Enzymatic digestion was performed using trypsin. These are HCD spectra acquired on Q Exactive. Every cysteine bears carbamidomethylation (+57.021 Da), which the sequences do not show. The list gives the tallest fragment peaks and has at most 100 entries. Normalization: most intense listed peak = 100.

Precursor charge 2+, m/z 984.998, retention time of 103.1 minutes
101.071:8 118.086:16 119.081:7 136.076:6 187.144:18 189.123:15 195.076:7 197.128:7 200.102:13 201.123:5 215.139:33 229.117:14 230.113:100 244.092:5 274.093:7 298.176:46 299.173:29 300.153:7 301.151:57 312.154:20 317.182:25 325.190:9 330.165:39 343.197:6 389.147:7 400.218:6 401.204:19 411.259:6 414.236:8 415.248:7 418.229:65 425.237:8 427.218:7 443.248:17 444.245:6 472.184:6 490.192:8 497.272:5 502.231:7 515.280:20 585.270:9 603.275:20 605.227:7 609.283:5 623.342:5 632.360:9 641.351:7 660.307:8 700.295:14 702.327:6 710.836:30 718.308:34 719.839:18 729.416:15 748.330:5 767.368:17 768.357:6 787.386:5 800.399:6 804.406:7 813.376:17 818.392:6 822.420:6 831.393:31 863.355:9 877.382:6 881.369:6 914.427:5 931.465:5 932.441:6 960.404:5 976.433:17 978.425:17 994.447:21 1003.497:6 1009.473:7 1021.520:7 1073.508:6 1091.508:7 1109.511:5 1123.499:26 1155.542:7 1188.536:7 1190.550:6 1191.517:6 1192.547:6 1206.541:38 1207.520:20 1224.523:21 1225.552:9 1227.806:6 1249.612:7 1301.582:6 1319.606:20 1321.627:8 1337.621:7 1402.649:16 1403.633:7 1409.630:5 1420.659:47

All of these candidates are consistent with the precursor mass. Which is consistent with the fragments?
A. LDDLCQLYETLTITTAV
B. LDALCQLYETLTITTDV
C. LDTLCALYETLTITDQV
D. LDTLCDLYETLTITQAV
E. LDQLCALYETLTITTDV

The answer is D. Matched b and y ion counts: 3 for A, 3 for B, 5 for C, 14 for D and 2 for E.

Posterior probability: 0.99
Annotated peaks: y1 = 118.086, y2 = 189.123, y3 = 317.182, y4 = 418.229, y6 = 632.360, b2 = 229.117, b3 = 330.165, b4 = 443.248, b5 = 603.275, b6 = 718.308, b7 = 831.393, b8 = 994.447, b9 = 1123.499, b11 = 1337.621, y3-H2O = 299.173, y3-NH3 = 300.153, y4-H2O = 400.218, y4-NH3 = 401.204, b3-H2O = 312.154, b4-H2O = 425.237, b5-H2O = 585.270, b6-H2O = 700.295, b7-H2O = 813.376, b8-H2O = 976.433, b10-H2O = 1206.541, b11-H2O = 1319.606, b12-H2O = 1420.659, a2 = 201.123, int. TL-CO = 187.144, int. TL-H2O = 197.128, int. QA = 200.102, int. TL = 215.139, int. TQ = 230.113, int. TQA = 301.151, int. ITQ = 343.197, int. LCD = 389.147, int. ITQA = 414.236, int. TITQ = 444.245, int. DTLC = 490.192, int. LCDL = 502.231, imm(Q) = 101.071, imm(Y) = 136.076